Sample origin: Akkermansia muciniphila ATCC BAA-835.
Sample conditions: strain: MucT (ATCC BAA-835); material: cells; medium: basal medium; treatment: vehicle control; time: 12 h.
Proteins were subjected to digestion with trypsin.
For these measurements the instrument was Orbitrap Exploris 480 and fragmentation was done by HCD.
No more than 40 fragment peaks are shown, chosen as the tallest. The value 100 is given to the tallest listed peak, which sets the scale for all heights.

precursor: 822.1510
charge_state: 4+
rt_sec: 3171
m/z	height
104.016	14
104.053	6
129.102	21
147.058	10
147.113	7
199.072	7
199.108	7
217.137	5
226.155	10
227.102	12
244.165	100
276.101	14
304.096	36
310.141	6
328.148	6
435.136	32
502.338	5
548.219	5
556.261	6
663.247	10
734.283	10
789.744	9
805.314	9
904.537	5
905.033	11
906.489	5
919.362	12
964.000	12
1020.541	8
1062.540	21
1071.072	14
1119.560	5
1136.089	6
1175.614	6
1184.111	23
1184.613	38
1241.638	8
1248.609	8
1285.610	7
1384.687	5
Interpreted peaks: 147.113 (y1) | 244.165 (y2) | 1285.610 (y10) | 1384.687 (y11) | 906.489 (y15 2+) | 964.000 (y16 2+) | 1020.541 (y17 2+) | 1071.072 (y18 2+) | 1184.111 (y20 2+) | 789.744 (y20 3+) | 304.096 (b2) | 435.136 (b3) | 548.219 (b4) | 663.247 (b5) | 734.283 (b6) | 805.314 (b7) | 919.362 (b8) | 129.102 (y1-H2O) | 226.155 (y2-H2O) | 1062.540 (y18-NH3 2+) | 147.058 (a1) | 276.101 (a2) | 199.108 (int(PE-CO)) | 227.102 (int(PE)) | 310.141 (int(PET-H2O)) | 328.148 (int(PET)) | 556.261 (int(PETID)) | 104.053 (imm. M) | 1184.613 (y20 2+ M+1)
Possible peptides:
- C[+71.0371]EMLDAANPETIDLVSKVFDEYMLKDPK (confidence 75%)
- something unlisted (confidence 25%)